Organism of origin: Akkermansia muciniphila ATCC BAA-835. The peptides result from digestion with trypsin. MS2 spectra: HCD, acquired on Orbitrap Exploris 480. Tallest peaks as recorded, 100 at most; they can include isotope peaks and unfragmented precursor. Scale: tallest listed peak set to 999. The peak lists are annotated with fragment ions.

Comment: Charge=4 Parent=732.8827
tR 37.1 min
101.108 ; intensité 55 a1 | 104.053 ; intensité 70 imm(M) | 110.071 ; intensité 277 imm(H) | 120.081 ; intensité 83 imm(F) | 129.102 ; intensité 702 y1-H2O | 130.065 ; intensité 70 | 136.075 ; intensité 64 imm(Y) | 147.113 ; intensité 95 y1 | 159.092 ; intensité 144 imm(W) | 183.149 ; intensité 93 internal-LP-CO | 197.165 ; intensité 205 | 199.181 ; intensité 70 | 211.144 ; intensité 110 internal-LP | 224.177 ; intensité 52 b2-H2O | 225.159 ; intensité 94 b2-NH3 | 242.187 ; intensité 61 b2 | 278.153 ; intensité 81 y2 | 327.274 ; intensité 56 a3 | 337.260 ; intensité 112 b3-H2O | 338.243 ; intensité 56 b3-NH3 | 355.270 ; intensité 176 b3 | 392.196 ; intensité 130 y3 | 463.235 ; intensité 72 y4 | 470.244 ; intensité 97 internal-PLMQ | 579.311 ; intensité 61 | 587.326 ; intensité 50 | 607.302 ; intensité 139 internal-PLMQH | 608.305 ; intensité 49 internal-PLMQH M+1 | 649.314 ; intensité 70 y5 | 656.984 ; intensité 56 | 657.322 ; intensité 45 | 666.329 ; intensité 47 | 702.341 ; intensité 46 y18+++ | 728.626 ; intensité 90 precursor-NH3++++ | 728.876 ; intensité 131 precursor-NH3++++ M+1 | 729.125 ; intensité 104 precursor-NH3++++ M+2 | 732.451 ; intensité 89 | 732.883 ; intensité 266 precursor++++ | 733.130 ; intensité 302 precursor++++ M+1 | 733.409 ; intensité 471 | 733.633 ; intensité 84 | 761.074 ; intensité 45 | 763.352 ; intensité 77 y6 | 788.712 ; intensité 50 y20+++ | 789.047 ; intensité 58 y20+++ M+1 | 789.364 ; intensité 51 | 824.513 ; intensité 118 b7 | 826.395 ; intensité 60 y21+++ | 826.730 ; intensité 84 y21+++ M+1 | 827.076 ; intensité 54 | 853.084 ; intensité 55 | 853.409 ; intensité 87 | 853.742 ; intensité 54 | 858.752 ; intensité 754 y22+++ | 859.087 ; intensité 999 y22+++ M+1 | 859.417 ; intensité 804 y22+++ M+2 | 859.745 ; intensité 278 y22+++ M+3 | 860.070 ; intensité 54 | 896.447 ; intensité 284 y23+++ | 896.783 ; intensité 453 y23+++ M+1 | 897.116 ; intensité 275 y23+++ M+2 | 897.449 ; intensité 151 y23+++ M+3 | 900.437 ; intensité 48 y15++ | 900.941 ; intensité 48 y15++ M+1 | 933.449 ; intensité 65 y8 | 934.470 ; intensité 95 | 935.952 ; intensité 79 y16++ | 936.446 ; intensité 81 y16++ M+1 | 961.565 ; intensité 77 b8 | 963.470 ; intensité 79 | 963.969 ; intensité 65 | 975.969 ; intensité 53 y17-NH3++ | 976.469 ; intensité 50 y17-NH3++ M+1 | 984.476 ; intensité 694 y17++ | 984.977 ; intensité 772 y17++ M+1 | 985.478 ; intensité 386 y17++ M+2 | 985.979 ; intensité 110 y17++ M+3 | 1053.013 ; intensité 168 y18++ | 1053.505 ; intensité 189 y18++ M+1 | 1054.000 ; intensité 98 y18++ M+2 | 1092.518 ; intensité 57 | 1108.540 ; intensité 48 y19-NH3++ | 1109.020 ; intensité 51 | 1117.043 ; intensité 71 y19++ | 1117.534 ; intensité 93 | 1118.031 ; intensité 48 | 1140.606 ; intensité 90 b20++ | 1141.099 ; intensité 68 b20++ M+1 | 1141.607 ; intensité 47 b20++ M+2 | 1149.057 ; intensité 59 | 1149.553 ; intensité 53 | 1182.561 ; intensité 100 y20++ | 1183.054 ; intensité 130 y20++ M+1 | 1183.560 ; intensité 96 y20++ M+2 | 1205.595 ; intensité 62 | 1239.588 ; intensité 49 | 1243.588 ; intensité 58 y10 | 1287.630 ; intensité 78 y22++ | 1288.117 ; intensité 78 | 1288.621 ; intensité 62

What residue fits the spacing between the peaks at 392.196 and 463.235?
Gap 71.039: alanine (A), residue mass 71.037.

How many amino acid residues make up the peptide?
25 residues in total.

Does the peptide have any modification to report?
No reportable modification.

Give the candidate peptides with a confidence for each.
KLLPLMQHPALDRGDFYGLNWANMK (near certain)

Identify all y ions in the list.
y1, y2, y3, y4, y5, y6, y8, y10, y15, y16, y17, y18, y19, y20, y21, y22 and y23.